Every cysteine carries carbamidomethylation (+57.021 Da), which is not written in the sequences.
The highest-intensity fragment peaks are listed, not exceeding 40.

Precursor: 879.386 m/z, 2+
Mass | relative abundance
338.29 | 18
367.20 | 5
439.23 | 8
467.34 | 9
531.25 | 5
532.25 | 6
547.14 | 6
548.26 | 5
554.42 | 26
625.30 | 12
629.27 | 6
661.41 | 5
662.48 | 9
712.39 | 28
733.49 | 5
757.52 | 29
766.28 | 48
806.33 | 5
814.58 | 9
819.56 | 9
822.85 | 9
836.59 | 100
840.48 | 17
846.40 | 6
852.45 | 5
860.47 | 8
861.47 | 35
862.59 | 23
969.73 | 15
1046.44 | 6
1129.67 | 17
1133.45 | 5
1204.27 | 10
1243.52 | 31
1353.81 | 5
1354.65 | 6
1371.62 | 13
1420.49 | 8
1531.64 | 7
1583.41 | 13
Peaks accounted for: 338.29 y2, 467.34 y3, 554.42 y4, 625.30 y5, 629.27 b5, 712.39 y6, 757.52 y12-H2O^2, 766.28 y12^2, 822.85 y13^2, 840.48 y7, 969.73 y8, 1046.44 b8, 1129.67 y9, 1133.45 b9, 1204.27 b10, 1243.52 y10, 1354.65 y11-NH3, 1371.62 y11, 1420.49 b12, 1531.64 y12, 1583.41 b13
Peptide: ILCQNCEQSASEYR
ID confidence: very high, 99%
Next best: none close
Calculated monoisotopic mass: 1756.7509 Da
Intensity explained: 57%
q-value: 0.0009
Measured neutral mass: 1756.757 Da

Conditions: Sample conditions: organism: Thraustochytrium sp; strain: ATCC 26185; material: cells; treatment: NaCl 0 g/L. The proteins underwent trypsin digestion. The fragments were produced by CID. The fragment scans are low resolution (about ±0.5 m/z).